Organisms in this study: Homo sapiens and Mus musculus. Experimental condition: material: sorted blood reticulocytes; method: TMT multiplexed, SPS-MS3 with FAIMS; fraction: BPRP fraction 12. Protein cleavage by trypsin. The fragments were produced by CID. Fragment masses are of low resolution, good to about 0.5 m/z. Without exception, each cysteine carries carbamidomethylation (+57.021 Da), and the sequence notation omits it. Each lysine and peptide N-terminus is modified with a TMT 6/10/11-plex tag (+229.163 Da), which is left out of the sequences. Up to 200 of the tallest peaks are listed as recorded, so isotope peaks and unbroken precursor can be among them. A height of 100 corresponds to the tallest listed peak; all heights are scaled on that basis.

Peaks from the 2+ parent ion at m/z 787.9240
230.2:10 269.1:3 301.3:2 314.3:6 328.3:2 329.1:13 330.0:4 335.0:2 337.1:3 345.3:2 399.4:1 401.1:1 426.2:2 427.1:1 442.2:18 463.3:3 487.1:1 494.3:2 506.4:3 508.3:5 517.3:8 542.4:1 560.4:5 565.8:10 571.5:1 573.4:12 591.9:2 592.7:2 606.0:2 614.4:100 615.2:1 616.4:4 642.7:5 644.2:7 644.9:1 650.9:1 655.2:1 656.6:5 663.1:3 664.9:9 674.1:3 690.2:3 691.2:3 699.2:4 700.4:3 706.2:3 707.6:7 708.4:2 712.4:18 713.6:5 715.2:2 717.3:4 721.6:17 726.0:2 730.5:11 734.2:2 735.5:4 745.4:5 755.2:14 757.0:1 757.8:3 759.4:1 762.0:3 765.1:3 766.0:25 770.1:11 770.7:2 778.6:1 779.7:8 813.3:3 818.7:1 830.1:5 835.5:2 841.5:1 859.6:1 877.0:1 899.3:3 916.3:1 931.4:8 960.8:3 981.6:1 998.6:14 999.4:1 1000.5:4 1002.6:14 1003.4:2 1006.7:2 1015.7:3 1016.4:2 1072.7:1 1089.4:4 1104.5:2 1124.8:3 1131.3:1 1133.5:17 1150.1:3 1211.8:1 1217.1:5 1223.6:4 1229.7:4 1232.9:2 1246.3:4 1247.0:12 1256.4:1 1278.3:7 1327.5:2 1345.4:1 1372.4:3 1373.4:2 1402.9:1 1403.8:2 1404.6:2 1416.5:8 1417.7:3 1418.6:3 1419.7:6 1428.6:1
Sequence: VLMATNRPDTLD
How sure: 99%
Monoisotopic mass: 1573.8337 Da
Explained intensity: 43%
Measured neutral mass: 1573.833 Da
Cleavage: one end was not made by the enzyme
Residues whose order the peaks leave open: N6-R7
Annotation:
y4 463.3
y5 560.4
y8 931.4
y9 1002.6
y10 1133.5
b1 329.1
b2 442.2
b3 573.4
b5 745.4
b7 1015.7
b9(2+) 614.4
b10(2+) 664.9
b11(2+) 721.6
y2-NH3 230.2
y7-NH3 813.3
y11-NH3 1229.7
b7-NH3 998.6
a1 301.3
a4 616.4
a5 717.3